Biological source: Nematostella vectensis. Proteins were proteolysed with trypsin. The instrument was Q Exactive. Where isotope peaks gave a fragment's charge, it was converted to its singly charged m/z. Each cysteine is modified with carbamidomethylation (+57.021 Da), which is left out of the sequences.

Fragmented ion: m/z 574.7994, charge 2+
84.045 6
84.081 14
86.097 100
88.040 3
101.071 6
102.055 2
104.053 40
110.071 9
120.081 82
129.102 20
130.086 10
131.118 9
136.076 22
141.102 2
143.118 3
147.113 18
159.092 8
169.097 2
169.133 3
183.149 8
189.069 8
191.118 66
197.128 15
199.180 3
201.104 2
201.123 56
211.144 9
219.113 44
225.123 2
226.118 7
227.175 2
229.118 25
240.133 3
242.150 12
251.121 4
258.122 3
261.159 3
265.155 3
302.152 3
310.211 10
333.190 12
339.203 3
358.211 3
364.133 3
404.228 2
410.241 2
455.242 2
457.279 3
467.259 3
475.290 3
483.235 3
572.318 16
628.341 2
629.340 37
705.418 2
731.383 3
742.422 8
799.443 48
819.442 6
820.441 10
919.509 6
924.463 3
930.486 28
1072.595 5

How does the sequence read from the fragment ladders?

The 2+ precursor ion, m/z 574.7994, has neutral mass 1147.584 Da.

y ions, from the C-terminus, starting at water plus a proton (19.018):
y1 147.113: +128.095 = K
y2 333.190: +186.077 = W
y3 404.228: +71.038 = A
y5 572.318: +168.090 = perhaps A + P (order unknown)
y6 629.340: +57.022 = G
y7 742.422: +113.082 = L/I
y8 799.443: +57.021 = G
y9 930.486: +131.043 = M
Last y ion to whole peptide (MH+): 218.11 = perhaps A + F (order unknown)

What the steps support is [218.11 Da]MGLG[168.090 Da]AWK; they leave the rest open. L stands for leucine or isoleucine, which have the same mass.

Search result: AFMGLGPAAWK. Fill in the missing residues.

Gap 218.11 -> AF (218.106)
Gap 168.090 -> PA (168.090)
Peptide mass: 1147.585 Da (calculated).

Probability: 99%
Peak assignments:
147.113  y1
333.190  y2
404.228  y3
572.318  y5
629.340  y6
742.422  y7
799.443  y8
930.486  y9
219.113  b2
129.102  y1-H2O
130.086  y1-NH3
201.104  b2-H2O
191.118  a2
141.102  int. PA-CO
169.097  int. PA
189.069  int. MG
226.118  int. GPA
240.133  int. PAA
258.122  int. AW
302.152  int. MGL
339.203  int. LGPA
84.081  immonium K-NH3
86.097  immonium L/I
104.053  immonium M
120.081  immonium F
159.092  immonium W